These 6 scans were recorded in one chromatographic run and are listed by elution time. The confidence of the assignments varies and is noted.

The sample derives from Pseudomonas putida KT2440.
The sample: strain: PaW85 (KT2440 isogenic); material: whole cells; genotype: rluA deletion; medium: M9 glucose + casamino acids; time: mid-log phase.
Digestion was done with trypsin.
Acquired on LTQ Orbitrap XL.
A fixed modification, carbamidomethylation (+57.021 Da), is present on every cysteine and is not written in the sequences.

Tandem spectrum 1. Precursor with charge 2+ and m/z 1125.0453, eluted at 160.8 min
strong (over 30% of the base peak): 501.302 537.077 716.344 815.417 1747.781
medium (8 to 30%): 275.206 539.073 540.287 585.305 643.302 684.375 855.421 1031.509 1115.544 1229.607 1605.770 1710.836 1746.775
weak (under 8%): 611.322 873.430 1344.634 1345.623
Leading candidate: ADAEKQFLDNLEGEADPEKK picked at isotope +2
Confidence: 85%
Alternatives: nothing close
Modifications: none
Theoretical neutral mass: 2246.0703 Da
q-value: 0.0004
Protein: GMP synthase [glutamine-hydrolyzing] (guaA, Q88P21)
Organism: Pseudomonas putida
Peak labels: 501.30 y4+, 1747.78 b16+ iso1, 716.34 b13++, 1746.78 b16+, 1115.54 y10+, 855.42 y8-H2O+, 275.21 y2+, 643.30 b6+, 1229.61 y11+, 873.43 y8+, 1344.63 y12+

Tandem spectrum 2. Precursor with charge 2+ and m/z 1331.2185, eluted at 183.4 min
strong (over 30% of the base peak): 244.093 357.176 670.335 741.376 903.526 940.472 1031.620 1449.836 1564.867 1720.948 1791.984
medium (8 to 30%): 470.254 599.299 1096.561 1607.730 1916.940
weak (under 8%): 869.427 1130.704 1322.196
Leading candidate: DQIIEAAQAGVN(deam)GYVVKPFTAQVLK picked at isotope +1
Confidence: 90%
Alternatives: nothing close
Modifications: deamidation on N12
Theoretical neutral mass: 2659.4221 Da
Protein: Response regulator for chemotactic signal transduction (cheY, Q88EW2)
Organism: Pseudomonas putida
Peak labels: 1564.87 y14+, 1449.84 y13+, 903.53 y8+, 357.18 b3+, 1720.95 y16+, 741.38 b7+, 244.09 b2+, 940.47 b9+, 1791.98 y17+, 670.34 b6+, 1031.62 y9+, 599.30 b5+, 1096.56 b11+, 470.25 b4+, 1130.70 y10+, 869.43 b8+, 1322.20 precursor-NH3++

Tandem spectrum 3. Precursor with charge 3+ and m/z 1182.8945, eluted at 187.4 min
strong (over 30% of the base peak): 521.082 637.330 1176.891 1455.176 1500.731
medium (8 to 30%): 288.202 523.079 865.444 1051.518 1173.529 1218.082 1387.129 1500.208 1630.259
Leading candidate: NSTMIIISHDRHFLNSVCTHMADLDYGELR picked at isotope +1
Confidence: 60%
Alternatives: nothing close
Peak labels: 1176.89 precursor-NH3+++, 637.33 y5+, 1455.18 b25++, 1500.21 y25++, 1387.13 y23++, 865.44 y7+, 288.20 y2+

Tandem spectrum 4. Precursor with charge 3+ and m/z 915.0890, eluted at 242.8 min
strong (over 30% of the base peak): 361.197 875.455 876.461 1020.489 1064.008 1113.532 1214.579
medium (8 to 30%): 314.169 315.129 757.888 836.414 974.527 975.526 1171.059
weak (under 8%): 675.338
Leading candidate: DAQSDVSPYALVYNYYFNRDWR picked at isotope +1
Confidence: 90%
Alternatives: nothing close
Modifications: none
Theoretical neutral mass: 2741.2510 Da
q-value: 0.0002
Protein: LPS-assembly protein LptD (lptD, A5VXJ8)
Organism: Pseudomonas putida
Peak labels: 361.20 y2+, 1064.01 y16++, 1214.58 y19++, 1020.49 y15++, 1113.53 y17++, 1171.06 y18++, 315.13 b3+

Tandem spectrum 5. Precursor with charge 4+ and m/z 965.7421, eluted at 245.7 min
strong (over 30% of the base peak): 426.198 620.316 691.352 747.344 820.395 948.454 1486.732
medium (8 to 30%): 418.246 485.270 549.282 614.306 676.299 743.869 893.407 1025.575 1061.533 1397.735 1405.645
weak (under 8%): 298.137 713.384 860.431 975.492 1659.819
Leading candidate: SVINAEVFDPQGAVDAGFLDKVVPAEQLQEAAMTAAR picked at isotope +2
Confidence: 90%
Alternatives: nothing close
Modifications: none
Theoretical neutral mass: 3856.9306 Da
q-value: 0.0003
Protein: Enoyl-CoA hydratase/isomerase family protein (PP_1845, Q88LT2)
Organism: Pseudomonas putida
Peak labels: 948.45 y9+, 820.40 y8+, 691.35 y7+, 620.32 y6+, 1486.73 y14+, 426.20 int(PAEQ), 1061.53 y10+, 549.28 y5+, 418.25 y4+, 743.87 y14++, 614.31 b6+, 485.27 b5+, 975.49 b9+, 298.14 int(PAE), 713.38 b7+

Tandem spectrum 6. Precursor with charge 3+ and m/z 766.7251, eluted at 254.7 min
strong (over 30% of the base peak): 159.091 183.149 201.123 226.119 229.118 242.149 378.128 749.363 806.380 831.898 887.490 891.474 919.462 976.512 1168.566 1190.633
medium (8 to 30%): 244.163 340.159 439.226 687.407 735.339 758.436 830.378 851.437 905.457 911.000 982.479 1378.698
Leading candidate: REYGGTAALPIWMNFMGAALK picked at isotope +1
Confidence: 90%
Alternatives: nothing close
Modifications: none
Theoretical neutral mass: 2296.1497 Da
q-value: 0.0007
Protein: Penicillin-binding protein 1A (mrcA, Q88CU6)
Organism: Pseudomonas putida
Peak labels: 919.46 b9+, 806.38 b8+, 1168.57 y10+, 159.09 immonium W, 1378.70 y12+, 735.34 b7+, 982.48 y9+, 851.44 y8+